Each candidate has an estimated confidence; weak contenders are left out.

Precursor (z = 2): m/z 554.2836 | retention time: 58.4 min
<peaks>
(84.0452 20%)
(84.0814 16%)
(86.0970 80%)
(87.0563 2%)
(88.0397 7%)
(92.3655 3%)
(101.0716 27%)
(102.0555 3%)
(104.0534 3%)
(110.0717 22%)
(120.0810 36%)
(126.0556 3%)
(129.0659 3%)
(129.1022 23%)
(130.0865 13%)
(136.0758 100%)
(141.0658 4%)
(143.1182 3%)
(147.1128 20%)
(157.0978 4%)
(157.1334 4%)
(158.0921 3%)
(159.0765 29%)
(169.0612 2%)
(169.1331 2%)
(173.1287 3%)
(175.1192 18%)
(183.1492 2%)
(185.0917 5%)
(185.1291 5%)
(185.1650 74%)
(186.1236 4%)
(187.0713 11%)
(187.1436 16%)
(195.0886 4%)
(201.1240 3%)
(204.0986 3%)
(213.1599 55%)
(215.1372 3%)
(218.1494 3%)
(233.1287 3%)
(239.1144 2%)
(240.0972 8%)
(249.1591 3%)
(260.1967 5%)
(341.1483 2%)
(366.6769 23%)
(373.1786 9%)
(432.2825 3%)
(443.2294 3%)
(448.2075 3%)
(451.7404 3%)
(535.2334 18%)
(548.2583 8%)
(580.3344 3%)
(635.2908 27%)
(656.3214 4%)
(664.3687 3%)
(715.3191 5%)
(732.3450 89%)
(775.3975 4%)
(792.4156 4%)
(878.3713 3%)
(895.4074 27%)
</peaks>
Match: VLYPSC[Carbamidomethyl]NVR - 99%
Mods: carbamidomethylation on C6; Molecular formula: C48H78N14O14S; Monoisotopic mass: 1106.5543 Da; Precursor mass error: -1.5 ppm; Observed mass: 1106.553 Da; Residues the ladder does not order: V1-L2, C6-V8
Identified fragments: 86.0970 [immonium L/I]; 87.0563 [immonium N]; 136.0758 [immonium Y]; 157.0978 [int(PS-CO)]; 158.0921 [y1-NH3]; 175.1192 [y1]; 185.0917 [int(PS)]; 185.1650 [a2]; 213.1599 [b2]; 366.6769 [y6++]; 448.2075 [y7++]; 548.2583 [y4]; 635.2908 [y5]; 715.3191 [y6-NH3]; 732.3450 [y6]; 878.3713 [y7-NH3]; 895.4074 [y7]

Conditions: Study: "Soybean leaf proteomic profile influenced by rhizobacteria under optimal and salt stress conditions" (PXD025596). Source species: Glycine max. Soybean seeds were inoculated with the rhizobacteria Rhizobium sp. SL42, Hydrogenophaga sp. SL48, or both, with or without Bradyrhizobium japonicum, and grown under optimal or 150 mM NaCl conditions. Leaf proteomes were compared between inoculated and control plants to study growth promotion and salt stress responses. Sample details: material: leaf; setting: growth chamber, vermiculite; time: 28 days after planting. Enzyme used for proteolysis: trypsin. The data come from Q Exactive HF.